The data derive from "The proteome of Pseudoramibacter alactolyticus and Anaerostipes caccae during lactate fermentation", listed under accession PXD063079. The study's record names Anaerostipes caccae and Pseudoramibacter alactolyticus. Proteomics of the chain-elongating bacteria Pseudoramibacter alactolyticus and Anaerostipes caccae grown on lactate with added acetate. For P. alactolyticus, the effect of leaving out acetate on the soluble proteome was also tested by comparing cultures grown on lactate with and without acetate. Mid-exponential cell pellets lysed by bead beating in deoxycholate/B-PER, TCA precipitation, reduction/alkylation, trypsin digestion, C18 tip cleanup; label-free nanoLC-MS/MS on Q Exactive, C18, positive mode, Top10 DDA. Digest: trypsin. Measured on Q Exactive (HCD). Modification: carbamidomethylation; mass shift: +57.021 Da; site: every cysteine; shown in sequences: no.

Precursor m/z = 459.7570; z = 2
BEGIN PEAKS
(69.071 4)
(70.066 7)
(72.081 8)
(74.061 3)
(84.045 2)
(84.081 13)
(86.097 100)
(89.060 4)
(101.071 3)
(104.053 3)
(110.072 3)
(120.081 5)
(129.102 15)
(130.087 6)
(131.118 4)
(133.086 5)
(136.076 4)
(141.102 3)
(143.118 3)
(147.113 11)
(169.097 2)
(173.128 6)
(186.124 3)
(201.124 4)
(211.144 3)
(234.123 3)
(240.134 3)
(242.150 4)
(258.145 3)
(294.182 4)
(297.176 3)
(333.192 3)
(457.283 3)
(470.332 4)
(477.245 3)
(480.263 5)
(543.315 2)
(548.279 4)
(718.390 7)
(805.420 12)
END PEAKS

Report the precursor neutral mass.
It comes to 917.499 Da, via (m/z − 1.00728) × 2.

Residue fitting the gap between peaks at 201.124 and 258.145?
Observed difference: 57.021. Matching residue: glycine (G). Residue mass: 57.021.

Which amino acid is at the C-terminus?
It is lysine (K).

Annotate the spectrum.
147.113,y1 +K
333.192,y2 +W
477.245,y4 +GS
548.279,y5 +A
718.390,y7 +GL
805.420,y8 +S
201.124,b2 +IS
258.145,b3 +G
129.102,y1-H2O
130.087,y1-NH3
240.134,b3-H2O
173.128,a2
242.150,int. GLA
84.081,immonium K-NH3
86.097,immonium L/I

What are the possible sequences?
ISGLAGSWK, 99%

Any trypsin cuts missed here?
The peptide contains none.

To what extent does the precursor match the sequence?
Theoretical m/z 459.7558; mass error +2.6 ppm.

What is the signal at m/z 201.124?
The peak at m/z 201.124 belongs to b2, i.e. the first 2 residues (IS), charge 1+.